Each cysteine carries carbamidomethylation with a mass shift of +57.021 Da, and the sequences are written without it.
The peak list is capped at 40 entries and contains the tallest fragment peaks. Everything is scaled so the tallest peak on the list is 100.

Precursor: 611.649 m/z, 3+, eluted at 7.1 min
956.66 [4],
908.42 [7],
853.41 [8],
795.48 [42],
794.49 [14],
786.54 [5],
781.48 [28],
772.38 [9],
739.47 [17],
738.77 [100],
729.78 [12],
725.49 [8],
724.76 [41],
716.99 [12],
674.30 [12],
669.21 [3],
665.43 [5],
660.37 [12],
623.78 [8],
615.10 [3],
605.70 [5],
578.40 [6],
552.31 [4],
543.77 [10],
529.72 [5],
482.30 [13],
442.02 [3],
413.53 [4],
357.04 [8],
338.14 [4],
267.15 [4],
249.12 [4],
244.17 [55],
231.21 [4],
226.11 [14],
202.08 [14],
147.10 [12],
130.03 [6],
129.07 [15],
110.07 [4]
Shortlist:
* ERRPFLASECTELPK [0.99]
Modifications: only the fixed ones
Chemical formula: C79H129N23O25S
Monoisotopic mass: 1831.9251 Da
Matched intensity: 65%
Backbone bonds with an ion: 7 of 14
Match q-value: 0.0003
Precursor neutral mass: 1831.925 Da
Residues whose order the peaks leave open: E1-A7, S8-E9
Marked peaks: 129.07 (y1-H2O) | 147.10 (y1) | 226.11 (y2-H2O) | 244.17 (y2) | 357.04 (y3 or b9-H2O 3+) | 482.30 (y8 2+) | 543.77 (b9 2+) | 605.70 (parent-H2O 3+) | 623.78 (b10 2+) | 665.43 (b11-H2O 2+) | 674.30 (b11 2+) | 729.78 (b12-H2O 2+) | 738.77 (b12 2+) | 781.48 (b6-H2O) | 786.54 (b13-H2O 2+) | 795.48 (b13 2+) | 853.41 (b7-NH3)

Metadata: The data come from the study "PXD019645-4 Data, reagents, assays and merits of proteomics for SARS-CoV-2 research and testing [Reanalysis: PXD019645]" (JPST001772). Cell lysates digested, fractionated, analysed by LC-MS/MS on an Orbitrap Fusion Lumos. Enzymatic digestion was performed using trypsin. Instrument = Orbitrap Fusion Lumos. Fragment masses are of low resolution, good to about 0.5 m/z.